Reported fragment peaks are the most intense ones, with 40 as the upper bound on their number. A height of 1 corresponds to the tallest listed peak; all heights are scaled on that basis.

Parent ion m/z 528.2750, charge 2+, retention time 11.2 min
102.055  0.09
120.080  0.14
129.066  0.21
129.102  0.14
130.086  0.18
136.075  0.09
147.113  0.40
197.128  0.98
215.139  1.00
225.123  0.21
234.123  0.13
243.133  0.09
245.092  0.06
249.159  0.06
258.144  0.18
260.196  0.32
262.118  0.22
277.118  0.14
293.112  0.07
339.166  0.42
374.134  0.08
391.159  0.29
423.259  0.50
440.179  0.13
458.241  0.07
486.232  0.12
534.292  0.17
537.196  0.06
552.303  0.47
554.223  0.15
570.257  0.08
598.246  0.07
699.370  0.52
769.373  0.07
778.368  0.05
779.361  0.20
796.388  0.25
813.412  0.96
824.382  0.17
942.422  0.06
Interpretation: EINFEYLK - 0.99
Mods: none | Monoisotopic mass: 1054.5335 Da | Error: +1.8 ppm | Share of listed intensity explained: 75% | Backbone bonds with an ion: 6 of 7 | Order not fixed by the main ion series: E1-I2
Assignments:
y1 147.11
y2 260.20
y3 423.26
y4 552.30
y5 699.37
y6 813.41
b2 243.13
y1-18 129.10
y1-17 130.09
y4-18 534.29
y6-17 796.39
b2-18 225.12
b3-18 339.17
b4-18 486.23
a1 102.06
a2 215.14
int NF-28 234.12
int NF 262.12
int FE 277.12
int EY 293.11
int NFE 391.16
int FEY 440.18
int NFEY 554.22
F immonium 120.08
Y immonium 136.08

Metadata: Digestion was done with trypsin. Instrument = Orbitrap Fusion Lumos.